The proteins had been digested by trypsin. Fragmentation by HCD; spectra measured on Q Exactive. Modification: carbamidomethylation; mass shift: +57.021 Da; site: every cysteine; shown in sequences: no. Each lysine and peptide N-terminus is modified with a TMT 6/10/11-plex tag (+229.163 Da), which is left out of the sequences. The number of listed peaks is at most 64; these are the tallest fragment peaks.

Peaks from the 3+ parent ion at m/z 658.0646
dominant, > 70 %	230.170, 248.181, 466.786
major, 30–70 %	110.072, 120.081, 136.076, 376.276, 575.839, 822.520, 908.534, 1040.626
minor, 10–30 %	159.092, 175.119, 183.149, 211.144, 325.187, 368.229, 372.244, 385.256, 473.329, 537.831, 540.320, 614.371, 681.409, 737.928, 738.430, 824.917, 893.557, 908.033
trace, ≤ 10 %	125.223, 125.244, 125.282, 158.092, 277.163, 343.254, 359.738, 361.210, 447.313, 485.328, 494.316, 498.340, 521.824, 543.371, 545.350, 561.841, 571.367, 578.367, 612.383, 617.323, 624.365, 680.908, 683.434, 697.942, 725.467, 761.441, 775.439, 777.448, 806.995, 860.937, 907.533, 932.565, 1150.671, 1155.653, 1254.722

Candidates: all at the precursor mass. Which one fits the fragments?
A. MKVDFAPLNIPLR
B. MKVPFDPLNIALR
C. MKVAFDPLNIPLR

A
Per candidate, the matched b and y ions number 20 for A, 5 for B and 15 for C.

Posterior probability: 0.99
Ion assignments:
imm. F 120.081
y1-NH3 158.092
y1 175.119
tag ion 230.170
internal PLN 325.187
b2 2+ 359.738
b1 361.210
y3-NH3 368.229
y3 385.256
b4 2+ 466.786
y4 498.340
b5 2+ 540.320
b6 2+ 575.839
y5 612.383
b7 2+ 624.365
b8 2+ 680.908
y6 725.467
b9 2+ 737.928
b9 2+ 13C 738.430
y7 822.520
y8 893.557
b4 932.565
y9 1040.626
b6 1150.671
y10 1155.653
y11 1254.722